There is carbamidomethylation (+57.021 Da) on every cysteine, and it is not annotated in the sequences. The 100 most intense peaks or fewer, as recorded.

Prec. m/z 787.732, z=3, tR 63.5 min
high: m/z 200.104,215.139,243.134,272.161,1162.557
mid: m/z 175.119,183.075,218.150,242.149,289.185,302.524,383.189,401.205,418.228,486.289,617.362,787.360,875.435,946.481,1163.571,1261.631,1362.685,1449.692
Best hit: LETGLAQAQSTVSEAEEKAEAAK
Confidence: 0.99
Could also be: none
Molecular formula: C98H165N27O40
Share of listed intensity explained: 87%
Cleavages seen: 12 of 22
Neutral mass: 2360.174 Da
Stretches of unproven order: L1-E2, T3-G4, L5-Q9, S13-E14, K18-A19, A22-K23
Peak labels:
218.15 y(2) +AK
289.19 y(3) +A
418.23 y(4) +E
617.36 y(6) +KA
875.44 y(8) +EE
946.48 y(9) +A
1162.56 y(11) +SE
1261.63 y(12) +V
1362.69 y(13) +T
1449.69 y(14) +S
243.13 b(2) +LE
401.21 b(4) +TG
272.16 y(3)-NH3
383.19 b(4)-H2O
215.14 a(2)
200.10 int AQ
242.15 int GLA

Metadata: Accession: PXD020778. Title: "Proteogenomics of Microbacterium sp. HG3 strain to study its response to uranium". The sample material stems from Microbacterium sp. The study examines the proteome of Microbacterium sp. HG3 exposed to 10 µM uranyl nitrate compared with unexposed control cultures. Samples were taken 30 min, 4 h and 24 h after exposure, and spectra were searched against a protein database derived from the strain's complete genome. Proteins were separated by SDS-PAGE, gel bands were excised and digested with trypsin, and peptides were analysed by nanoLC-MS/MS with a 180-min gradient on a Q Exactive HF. Experimental condition: strain: HG3. Protease: trypsin. The instrument in this experiment was Q Exactive HF.